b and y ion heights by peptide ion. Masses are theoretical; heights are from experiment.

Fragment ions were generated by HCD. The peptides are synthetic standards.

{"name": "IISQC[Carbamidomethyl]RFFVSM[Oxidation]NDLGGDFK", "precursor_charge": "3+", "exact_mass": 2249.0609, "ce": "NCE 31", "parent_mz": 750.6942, "moz": [147.113, 227.175, 294.181, 314.207, 409.208, 453.237, 466.230, 523.251, 550.240, 636.335, 751.362, 758.398, 824.893, 864.416, 865.405, 904.908, 968.938, 1012.440, 1052.535, 1068.996, 1099.472, 1151.603, 1198.541], "height": [16, 42, 71, 5, 7, 2, 9, 42, 5, 42, 39, 6, 2, 2, 29, 9, 6, 100, 13, 13, 19, 11, 2], "assignment": ["y1", "b2", "y2", "b3", "y3", "b7++", "y4", "y5", "y10++", "y6", "y7", "b6", "y14++", "b14++", "y8", "y15++", "y16++", "y9", "b8", "y18++", "y10", "b9", "y11"]}

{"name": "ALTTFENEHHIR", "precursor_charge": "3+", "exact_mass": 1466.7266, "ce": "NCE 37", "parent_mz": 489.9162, "moz": [175.119, 185.128, 213.135, 281.664, 288.203, 403.207, 425.262, 467.728, 541.262, 562.321, 591.786, 642.310, 647.315, 691.363, 805.406, 934.449, 1081.517], "height": [56, 54, 7, 29, 74, 24, 100, 23, 60, 97, 22, 6, 15, 34, 86, 83, 63], "assignment": ["y1", "b2", "y3++", "y4++", "y2", "y6++", "y3", "y7++", "y8++", "y4", "y9++", "y10++", "b11++", "y5", "y6", "y7", "y8"]}

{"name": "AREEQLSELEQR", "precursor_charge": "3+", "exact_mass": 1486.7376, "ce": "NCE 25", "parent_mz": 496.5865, "moz": [175.119, 228.146, 243.619, 273.156, 303.178, 307.648, 357.188, 364.190, 381.193, 407.706, 432.220, 437.735, 472.228, 486.231, 545.304, 614.289, 657.320, 674.347, 727.373, 761.379, 814.405, 874.463, 943.448, 1056.532], "height": [6, 2, 1, 10, 24, 24, 1, 12, 11, 21, 54, 4, 4, 14, 77, 100, 4, 67, 48, 97, 13, 12, 30, 2], "assignment": ["y1", "b2", "b4++", "y4++", "y2", "b5++", "b3", "b6++", "y6++", "b7++", "y3", "y7++", "b8++", "b4", "y4", "b5", "b11++", "y5", "b6", "y6", "b7", "y7", "b8", "b9"]}

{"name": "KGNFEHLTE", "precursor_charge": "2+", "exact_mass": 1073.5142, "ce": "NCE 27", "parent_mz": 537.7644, "moz": [148.060, 186.124, 249.108, 300.167, 357.172, 362.192, 413.714, 447.235, 464.238, 499.251, 576.278, 628.294, 713.337, 775.362, 826.421, 889.405, 927.468, 946.427], "height": [15, 1, 74, 2, 45, 7, 43, 3, 100, 10, 8, 4, 49, 3, 53, 3, 3, 17], "assignment": ["y1", "b2", "y2", "b3", "b6++", "y3", "b7++", "b4", "b8++", "y4", "b5", "y5", "b6", "y6", "b7", "y7", "b8", "y8"]}

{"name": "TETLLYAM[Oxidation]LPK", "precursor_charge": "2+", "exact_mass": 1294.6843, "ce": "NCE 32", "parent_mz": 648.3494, "moz": [147.113, 231.098, 244.166, 332.145, 357.250, 445.229, 504.285, 575.322, 738.385, 851.470, 964.554, 1065.601], "height": [27, 98, 78, 41, 9, 10, 25, 20, 100, 85, 25, 42], "assignment": ["y1", "b2", "y2", "b3", "y3", "b4", "y4", "y5", "y6", "y7", "y8", "y9"]}

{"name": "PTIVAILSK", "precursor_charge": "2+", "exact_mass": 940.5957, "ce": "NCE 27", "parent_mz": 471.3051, "moz": [147.113, 199.108, 234.145, 312.192, 347.229, 372.255, 411.260, 460.313, 482.297, 531.350, 595.381, 630.419, 743.503, 844.550], "height": [5, 55, 16, 14, 13, 5, 8, 9, 9, 30, 9, 58, 100, 77], "assignment": ["y1", "b2", "y2", "b3", "y3", "y7++", "b4", "y4", "b5", "y5", "b6", "y6", "y7", "y8"]}

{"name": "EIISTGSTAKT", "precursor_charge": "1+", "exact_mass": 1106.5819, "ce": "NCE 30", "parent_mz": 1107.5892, "moz": [243.134, 248.160, 319.198, 356.218, 420.245, 443.250, 507.277, 544.298, 564.299, 601.319, 665.346, 688.351, 752.378, 789.399, 860.436, 865.463, 978.547, 988.531], "height": [65, 35, 18, 36, 34, 20, 37, 7, 70, 18, 56, 12, 100, 8, 14, 45, 9, 11], "assignment": ["b2", "y2", "y3", "b3", "y4", "b4", "y5", "b5", "y6", "b6", "y7", "b7", "y8", "b8", "b9", "y9", "y10", "b10"]}

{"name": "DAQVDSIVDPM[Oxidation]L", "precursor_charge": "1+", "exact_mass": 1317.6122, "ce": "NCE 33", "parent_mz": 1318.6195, "moz": [187.071, 279.137, 315.130, 376.190, 414.198, 491.217, 529.225, 590.285, 616.257, 729.341, 828.410], "height": [7, 13, 41, 100, 25, 13, 10, 1, 16, 5, 2], "assignment": ["b2", "y2", "b3", "y3", "b4", "y4", "b5", "y5", "b6", "b7", "b8"]}

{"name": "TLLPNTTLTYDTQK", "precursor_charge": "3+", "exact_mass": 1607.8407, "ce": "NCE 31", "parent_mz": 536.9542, "moz": [147.113, 215.139, 275.171, 328.223, 376.219, 378.182, 491.246, 539.319, 640.366, 654.309, 741.414, 755.357, 854.498, 868.441, 969.489, 1184.579], "height": [13, 100, 4, 11, 6, 12, 12, 3, 7, 6, 8, 11, 2, 3, 2, 1], "assignment": ["y1", "b2", "y2", "b3", "y3", "y6++", "y4", "b5", "b6", "y5", "b7", "y6", "b8", "y7", "y8", "y10"]}

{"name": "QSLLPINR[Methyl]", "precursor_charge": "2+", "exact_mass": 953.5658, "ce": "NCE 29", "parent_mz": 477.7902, "moz": [189.135, 216.098, 257.161, 303.178, 313.703, 329.182, 416.262, 513.314, 626.398, 739.482, 826.515], "height": [6, 6, 14, 2, 3, 9, 3, 100, 20, 20, 5], "assignment": ["y1", "b2", "y4++", "y2", "y5++", "b3", "y3", "y4", "y5", "y6", "y7"]}

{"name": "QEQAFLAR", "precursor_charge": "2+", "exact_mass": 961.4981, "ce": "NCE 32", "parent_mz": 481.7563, "moz": [175.119, 246.156, 258.108, 359.240, 386.167, 506.309, 577.346, 705.404, 834.447], "height": [35, 42, 23, 61, 5, 93, 100, 93, 21], "assignment": ["y1", "y2", "b2", "y3", "b3", "y4", "y5", "y6", "y7"]}